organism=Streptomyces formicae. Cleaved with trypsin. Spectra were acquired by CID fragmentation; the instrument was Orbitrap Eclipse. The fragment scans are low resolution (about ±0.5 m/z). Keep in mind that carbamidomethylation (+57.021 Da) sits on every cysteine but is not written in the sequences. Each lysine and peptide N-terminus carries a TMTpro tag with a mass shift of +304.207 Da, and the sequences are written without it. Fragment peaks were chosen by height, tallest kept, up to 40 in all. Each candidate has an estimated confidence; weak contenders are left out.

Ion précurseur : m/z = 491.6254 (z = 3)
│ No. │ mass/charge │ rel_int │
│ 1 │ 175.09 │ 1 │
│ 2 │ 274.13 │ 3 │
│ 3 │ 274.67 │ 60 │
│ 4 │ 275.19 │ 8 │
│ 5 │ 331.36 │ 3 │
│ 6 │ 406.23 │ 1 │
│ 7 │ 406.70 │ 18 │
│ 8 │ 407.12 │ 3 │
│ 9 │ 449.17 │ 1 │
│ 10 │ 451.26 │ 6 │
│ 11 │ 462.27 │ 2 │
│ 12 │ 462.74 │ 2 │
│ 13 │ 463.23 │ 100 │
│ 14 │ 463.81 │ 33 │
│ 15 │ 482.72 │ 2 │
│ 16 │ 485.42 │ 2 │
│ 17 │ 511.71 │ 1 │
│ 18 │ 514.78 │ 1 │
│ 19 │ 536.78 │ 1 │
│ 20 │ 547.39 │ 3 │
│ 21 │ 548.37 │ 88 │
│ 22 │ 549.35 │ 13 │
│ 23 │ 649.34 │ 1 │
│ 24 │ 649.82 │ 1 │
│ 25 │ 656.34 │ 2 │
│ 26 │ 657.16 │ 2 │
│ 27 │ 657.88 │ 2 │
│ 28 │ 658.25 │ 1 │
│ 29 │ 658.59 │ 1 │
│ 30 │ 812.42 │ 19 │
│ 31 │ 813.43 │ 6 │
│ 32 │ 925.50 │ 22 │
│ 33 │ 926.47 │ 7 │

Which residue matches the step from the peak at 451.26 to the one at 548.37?
A gap of 97.11 fits proline (P), residue mass 97.05.

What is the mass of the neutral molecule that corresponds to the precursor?
1471.854 Da. Working: subtract the proton mass 1.00728 from the m/z, then multiply by 3.

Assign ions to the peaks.
274.67 y2++
331.36 y3++
406.70 b5++
451.26 y1
463.23 b6++ or b2
548.37 y2
549.35 y2 M+1
812.42 b5
813.43 b5 M+1
925.50 b6
926.47 b6 M+1

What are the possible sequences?
SAYDALPK (99%)